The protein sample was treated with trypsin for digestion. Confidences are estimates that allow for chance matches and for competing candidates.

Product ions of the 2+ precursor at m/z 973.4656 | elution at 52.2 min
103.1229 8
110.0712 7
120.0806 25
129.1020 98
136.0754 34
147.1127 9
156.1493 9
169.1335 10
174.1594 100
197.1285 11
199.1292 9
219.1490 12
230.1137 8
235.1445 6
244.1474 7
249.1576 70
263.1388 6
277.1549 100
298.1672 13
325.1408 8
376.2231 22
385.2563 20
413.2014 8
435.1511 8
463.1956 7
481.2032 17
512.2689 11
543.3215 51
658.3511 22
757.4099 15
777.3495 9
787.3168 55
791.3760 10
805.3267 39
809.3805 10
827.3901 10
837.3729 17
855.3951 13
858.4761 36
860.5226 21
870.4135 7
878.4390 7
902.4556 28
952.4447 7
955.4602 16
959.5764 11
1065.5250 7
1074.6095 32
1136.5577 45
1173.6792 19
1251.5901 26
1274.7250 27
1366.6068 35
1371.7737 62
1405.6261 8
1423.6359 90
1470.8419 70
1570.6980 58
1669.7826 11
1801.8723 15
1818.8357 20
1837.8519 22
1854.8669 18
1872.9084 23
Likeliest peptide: LYVFGN[Deamidated]DYDTVDGTPIR - very strong
Formula: C88H128N20O30 | Calculated monoisotopic mass: 1944.9105 Da | Precursor error: +3.1 ppm | Matched intensity: 43% | Bonds covered: 11 of 16 | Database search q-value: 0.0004 | Neutral mass: 1944.917 Da
Ion assignments:
103.1229 8 unknown
110.0712 7 unknown
120.0806 25 imm F
129.1020 98 unknown
136.0754 34 imm Y
147.1127 9 unknown
156.1493 9 unknown
169.1335 10 unknown
174.1594 100 unknown
197.1285 11 unknown
199.1292 9 unknown
219.1490 12 unknown
230.1137 8 unknown
235.1445 6 int YV-CO
244.1474 7 unknown
249.1576 70 a2
263.1388 6 int YV
277.1549 100 b2
298.1672 13 unknown
325.1408 8 unknown
376.2231 22 b3
385.2563 20 y3
413.2014 8 unknown
435.1511 8 int FGN[Deamidated]D
463.1956 7 unknown
481.2032 17 unknown
512.2689 11 unknown
543.3215 51 y5
658.3511 22 y6
757.4099 15 y7
777.3495 9 y14-NH3^2
787.3168 55 unknown
791.3760 10 unknown
805.3267 39 unknown
809.3805 10 unknown
827.3901 10 unknown
837.3729 17 unknown
855.3951 13 unknown
858.4761 36 y8
860.5226 21 unknown
870.4135 7 unknown
878.4390 7 unknown
902.4556 28 unknown
952.4447 7 unknown
955.4602 16 unknown
959.5764 11 unknown
1065.5250 7 unknown
1074.6095 32 unknown
1136.5577 45 y10
1173.6792 19 unknown
1251.5901 26 y11
1274.7250 27 unknown
1366.6068 35 y12
1371.7737 62 unknown
1405.6261 8 y13-H2O
1423.6359 90 y13
1470.8419 70 unknown
1570.6980 58 y14
1669.7826 11 y15
1801.8723 15 unknown
1818.8357 20 unknown
1837.8519 22 unknown
1854.8669 18 unknown
1872.9084 23 unknown